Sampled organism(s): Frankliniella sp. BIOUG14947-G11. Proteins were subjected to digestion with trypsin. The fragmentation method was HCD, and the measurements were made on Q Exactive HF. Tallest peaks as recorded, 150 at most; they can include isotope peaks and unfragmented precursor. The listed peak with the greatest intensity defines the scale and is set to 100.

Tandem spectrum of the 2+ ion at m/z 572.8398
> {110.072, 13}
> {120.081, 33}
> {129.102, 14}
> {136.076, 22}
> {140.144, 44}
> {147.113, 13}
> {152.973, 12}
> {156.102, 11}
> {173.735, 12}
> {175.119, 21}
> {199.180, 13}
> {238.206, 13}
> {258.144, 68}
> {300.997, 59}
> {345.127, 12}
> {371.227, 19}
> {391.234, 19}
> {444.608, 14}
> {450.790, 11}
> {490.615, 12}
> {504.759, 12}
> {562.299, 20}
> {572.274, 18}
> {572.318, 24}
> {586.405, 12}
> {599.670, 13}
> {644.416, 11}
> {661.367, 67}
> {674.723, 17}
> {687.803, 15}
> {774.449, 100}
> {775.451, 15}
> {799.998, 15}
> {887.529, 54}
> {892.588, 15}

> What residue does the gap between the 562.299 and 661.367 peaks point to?
The match is valine (V): gap 99.068, residue mass 99.068.

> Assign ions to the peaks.
y1 = 147.113; y3 = 391.234; y5 = 562.299; y6 = 661.367; y7 = 774.449; y8 = 887.529; b3 = 258.144; b4 = 371.227; y1-H2O = 129.102; imm F = 120.081; y7 isotope = 775.451

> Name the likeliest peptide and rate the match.
SGLLLVNGPFK
Probability: 0.99

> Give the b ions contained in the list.
b3 and b4.